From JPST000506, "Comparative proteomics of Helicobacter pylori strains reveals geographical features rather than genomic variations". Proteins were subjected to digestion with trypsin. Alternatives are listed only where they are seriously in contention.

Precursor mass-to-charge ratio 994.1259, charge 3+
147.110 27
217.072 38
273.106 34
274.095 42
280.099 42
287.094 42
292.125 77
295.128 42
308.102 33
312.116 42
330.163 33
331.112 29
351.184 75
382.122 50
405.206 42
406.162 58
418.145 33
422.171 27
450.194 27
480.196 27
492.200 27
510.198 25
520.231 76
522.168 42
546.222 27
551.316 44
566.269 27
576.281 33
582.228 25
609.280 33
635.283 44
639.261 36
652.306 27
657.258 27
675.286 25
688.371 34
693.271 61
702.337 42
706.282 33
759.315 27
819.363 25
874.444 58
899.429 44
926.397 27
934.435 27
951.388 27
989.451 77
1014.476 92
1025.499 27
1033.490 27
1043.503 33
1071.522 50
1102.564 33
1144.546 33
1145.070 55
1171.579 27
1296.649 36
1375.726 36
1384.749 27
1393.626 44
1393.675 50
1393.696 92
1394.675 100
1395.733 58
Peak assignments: y1+ at 147.110, y5+ at 551.316, y6+ at 688.371, y8+ at 874.444, y9+ at 989.451, y10+ at 1102.564, y11+ at 1296.649, y12+ at 1393.696, y17++ at 1014.476, y19++ at 1144.546, b6+ at 546.222, b7+ at 693.271, b7-H2O+ at 675.286
Candidates, best first:
- DTGGSQFFLC(cam)FVDLPH(cam)LDGEHTVFGK (0.35)